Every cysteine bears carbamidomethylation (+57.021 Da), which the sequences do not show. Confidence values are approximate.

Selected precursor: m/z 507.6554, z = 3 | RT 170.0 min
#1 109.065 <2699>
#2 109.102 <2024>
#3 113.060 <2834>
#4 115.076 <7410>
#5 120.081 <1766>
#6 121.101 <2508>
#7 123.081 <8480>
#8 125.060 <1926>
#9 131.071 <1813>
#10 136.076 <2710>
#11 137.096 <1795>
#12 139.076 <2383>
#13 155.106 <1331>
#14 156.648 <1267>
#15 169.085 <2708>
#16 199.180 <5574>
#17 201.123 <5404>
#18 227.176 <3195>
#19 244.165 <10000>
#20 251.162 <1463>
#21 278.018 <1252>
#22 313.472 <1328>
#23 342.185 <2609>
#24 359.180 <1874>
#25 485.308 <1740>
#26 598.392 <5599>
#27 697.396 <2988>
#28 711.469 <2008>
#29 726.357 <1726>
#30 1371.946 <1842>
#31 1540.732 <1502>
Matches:
1. ILEPMLLLLLQPK (confident, 99%)
PTMs: none
Formula: C73H129N15O17S
Calculated monoisotopic mass: 1519.9412 Da
Precursor mass error: +2.1 ppm
Share of listed intensity explained: 36%
Bonds covered: 6 of 12
Residues whose order the peaks leave open: E3-L6, L10-Q11, P12-K13
Peak assignments: 244.165 y2, 598.392 y5, 199.180 a2, 227.176 b2, 697.396 b6, 342.185 int(PML), 711.469 y6, 485.308 y4

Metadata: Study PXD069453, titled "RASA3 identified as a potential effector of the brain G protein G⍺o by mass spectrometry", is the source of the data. Organism(s): Mus musculus. Sample conditions: material: whole brain lysate immunoprecipitate; treatment: anti-Gαo IP, GDP; dose: 100 µM nucleotide; extract: gel plug in-gel tryptic digest. The proteins underwent trypsin digestion. Instrument: Q Exactive Plus; fragmentation: HCD.